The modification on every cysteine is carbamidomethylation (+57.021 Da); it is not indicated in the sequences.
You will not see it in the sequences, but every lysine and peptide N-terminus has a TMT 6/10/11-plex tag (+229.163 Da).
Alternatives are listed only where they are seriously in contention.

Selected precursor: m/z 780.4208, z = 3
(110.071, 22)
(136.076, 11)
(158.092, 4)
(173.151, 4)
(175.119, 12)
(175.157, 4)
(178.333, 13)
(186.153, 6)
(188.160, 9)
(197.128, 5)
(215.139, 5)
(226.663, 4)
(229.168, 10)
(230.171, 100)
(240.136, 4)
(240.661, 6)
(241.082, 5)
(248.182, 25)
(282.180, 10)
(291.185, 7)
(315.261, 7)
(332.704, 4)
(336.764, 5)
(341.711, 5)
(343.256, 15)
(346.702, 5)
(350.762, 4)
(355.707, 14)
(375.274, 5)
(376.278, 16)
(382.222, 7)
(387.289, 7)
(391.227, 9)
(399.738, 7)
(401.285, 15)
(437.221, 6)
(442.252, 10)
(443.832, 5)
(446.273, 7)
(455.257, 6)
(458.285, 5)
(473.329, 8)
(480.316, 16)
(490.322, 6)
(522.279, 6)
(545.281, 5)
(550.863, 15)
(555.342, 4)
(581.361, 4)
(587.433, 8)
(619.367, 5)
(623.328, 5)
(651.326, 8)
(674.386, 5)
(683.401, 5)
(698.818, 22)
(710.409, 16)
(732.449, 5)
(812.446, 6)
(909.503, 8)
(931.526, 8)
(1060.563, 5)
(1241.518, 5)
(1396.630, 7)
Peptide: LHTEAQIQEEGTVVELTGR
Match confidence: 0.99
Modified residues: only the fixed ones; Elemental formula: C97[13C]4H168N27[15N]O35; Precursor mass error: +3.2 ppm; Explained intensity: 49%; Cleavages seen: 11 of 18
Peak annotations:
110.071: Imm-H
158.092: y1-NH3
175.119: y1
230.171: intact tag
240.661: b2²⁺
282.180: b3-H2O²⁺
291.185: b3²⁺
315.261: a1
343.256: b1
346.702: b4-H2O²⁺
355.707: b4²⁺
382.222: b5-H2O²⁺
391.227: b5²⁺
446.273: y4
455.257: b6²⁺
480.316: b2
522.279: y10-NH3²⁺
581.361: b3
674.386: y6
710.409: b4
909.503: b6
931.526: y9
1060.563: y10
Looks chimeric with: EADRGDSGTYDLVLENK (3+, m/z 780.74): y1 376.278, y2 490.322, b3 545.281, y3 619.367, y4 732.449, b11 1396.630

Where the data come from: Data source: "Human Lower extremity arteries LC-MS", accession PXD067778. Species of origin: Homo sapiens. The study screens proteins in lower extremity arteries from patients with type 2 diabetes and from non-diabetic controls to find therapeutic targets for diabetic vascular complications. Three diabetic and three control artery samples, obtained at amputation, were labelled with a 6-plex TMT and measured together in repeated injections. The sample: material: lower extremity artery. Enzymatic digestion was performed using trypsin. The instrument was TripleTOF 5600, and the fragmentation method was HCD.